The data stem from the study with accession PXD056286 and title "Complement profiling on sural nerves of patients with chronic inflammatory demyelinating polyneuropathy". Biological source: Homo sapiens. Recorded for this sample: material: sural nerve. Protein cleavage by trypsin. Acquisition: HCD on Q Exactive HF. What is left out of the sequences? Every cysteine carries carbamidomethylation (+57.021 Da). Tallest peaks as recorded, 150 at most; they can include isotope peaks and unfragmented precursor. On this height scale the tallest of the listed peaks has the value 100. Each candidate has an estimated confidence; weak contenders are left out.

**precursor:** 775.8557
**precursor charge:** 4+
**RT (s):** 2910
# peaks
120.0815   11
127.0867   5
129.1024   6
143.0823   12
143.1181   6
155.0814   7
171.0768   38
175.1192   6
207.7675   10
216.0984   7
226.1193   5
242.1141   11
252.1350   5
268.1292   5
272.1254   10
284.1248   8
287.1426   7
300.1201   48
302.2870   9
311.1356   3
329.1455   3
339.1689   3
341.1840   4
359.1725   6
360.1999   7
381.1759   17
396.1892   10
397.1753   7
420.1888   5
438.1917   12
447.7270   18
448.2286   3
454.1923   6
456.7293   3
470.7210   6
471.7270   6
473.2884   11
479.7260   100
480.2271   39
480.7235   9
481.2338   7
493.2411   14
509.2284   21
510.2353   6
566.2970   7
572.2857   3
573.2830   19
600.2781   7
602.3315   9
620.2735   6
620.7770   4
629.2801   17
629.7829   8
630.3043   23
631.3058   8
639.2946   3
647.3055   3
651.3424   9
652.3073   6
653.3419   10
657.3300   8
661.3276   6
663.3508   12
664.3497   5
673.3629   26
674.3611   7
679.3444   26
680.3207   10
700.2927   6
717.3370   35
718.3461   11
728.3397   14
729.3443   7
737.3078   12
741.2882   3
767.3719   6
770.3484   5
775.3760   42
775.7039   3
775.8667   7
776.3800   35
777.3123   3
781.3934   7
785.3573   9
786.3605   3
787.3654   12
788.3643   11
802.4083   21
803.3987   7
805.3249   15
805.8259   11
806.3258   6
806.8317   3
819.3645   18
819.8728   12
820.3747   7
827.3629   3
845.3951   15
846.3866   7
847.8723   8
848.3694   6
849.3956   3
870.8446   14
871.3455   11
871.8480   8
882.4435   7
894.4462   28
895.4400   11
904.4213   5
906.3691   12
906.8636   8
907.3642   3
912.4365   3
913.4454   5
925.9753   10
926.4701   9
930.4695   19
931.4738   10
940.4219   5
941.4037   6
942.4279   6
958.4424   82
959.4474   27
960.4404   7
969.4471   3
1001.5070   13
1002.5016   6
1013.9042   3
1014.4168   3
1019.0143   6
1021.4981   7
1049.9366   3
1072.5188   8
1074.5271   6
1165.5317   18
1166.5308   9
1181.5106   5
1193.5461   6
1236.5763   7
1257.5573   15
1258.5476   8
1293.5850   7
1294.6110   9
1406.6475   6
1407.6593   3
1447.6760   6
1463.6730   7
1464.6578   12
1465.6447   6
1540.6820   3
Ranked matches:
1. GLP[+15.9949]GPP[+15.9949]GAP[+15.9949]GPQGFQGPPGEP[+15.9949]GEP[+15.9949]GASGP[+15.9949]MGPR (doubtful, 30%)
2. GLP[+15.9949]GP[+15.9949]PGAP[+15.9949]GPQGFQGPPGEP[+15.9949]GEP[+15.9949]GASGPM[+15.9949]GPR (doubtful, 5%)
Positional isomers that this scan does not fully resolve.
Peak assignments (best match):
120.08,imm(F)
143.12,a2
175.12,y1
216.10,int(GAS)
242.11,int(P[+15.9949]GA)
252.14,int(GPP)
268.13,int(P[+15.9949]GP)
284.12,int(PGE)
287.14,y5^2
300.12,int(GEP[+15.9949])
329.15,int(P[+15.9949]GAS)
339.17,int(PP[+15.9949]GA)
341.18,b4
359.17,y7^2
381.18,int(P[+15.9949]GPP[+15.9949])
396.19,int(P[+15.9949]GPQ)
397.18,int(PGEP[+15.9949])
454.19,int(PGEP[+15.9949]G)
470.72,y10-18^2
479.73,y10^2
480.23,y10^2 iso1
573.28,y5
600.28,int(P[+15.9949]GPQGF)
620.27,y13-18^2
620.78,y13-18^2 iso1
629.28,y13^2
629.78,y13^2 iso1
630.30,y6
631.31,y6 iso1
661.33,b8-18
679.34,b8
717.34,y7
718.35,y7 iso1
819.36,y17^2
819.87,y17^2 iso1
820.37,y17^2 iso2
845.40,y9
847.87,y18^2
848.37,y18^2 iso1
940.42,y10-18
941.40,y10-17
958.44,y10
959.45,y10 iso1
1074.53,b12
1257.56,y13
1540.68,y16